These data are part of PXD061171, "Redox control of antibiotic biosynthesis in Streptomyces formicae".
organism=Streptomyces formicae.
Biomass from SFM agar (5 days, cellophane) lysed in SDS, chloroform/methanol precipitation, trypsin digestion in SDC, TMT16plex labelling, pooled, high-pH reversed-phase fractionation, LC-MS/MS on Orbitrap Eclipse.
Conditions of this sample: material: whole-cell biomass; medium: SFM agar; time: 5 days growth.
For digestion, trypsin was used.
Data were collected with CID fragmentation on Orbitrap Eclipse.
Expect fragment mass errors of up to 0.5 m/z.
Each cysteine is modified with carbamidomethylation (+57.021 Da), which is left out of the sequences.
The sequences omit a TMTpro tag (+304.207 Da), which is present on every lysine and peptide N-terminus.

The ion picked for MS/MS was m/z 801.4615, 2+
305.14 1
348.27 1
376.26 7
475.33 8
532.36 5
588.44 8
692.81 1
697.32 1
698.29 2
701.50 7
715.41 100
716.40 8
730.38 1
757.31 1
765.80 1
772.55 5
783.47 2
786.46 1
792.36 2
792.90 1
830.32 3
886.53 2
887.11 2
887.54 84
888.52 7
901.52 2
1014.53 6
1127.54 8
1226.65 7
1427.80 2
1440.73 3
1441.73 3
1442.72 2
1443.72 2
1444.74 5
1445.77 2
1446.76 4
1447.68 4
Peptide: AVILADPSINER [0.99]
PTMs: only the fixed ones
Theoretical neutral mass: 1600.9109 Da
Matched intensity: 85%
Bond coverage: 7 of 11
Protein match: Transcriptional regulator, XRE family (KY5_3755c, A0A291QBD1)
Protein positions: 86-97
Organism: Streptomyces formicae
Measured neutral mass: 1600.908 Da
Residues whose order the peaks leave open: P7-E11
Fragment ions: 715.41 (y6), 830.32 (y7), 901.52 (y8), 1014.53 (y9), 1127.54 (y10), 1226.65 (y11), 376.26 (b1), 475.33 (b2), 588.44 (b3), 701.50 (b4), 772.55 (b5), 887.54 (b6), 1427.80 (b11), 697.32 (y6-H2O), 348.27 (a1), 716.40 (y6 isotope), 888.52 (b6 isotope)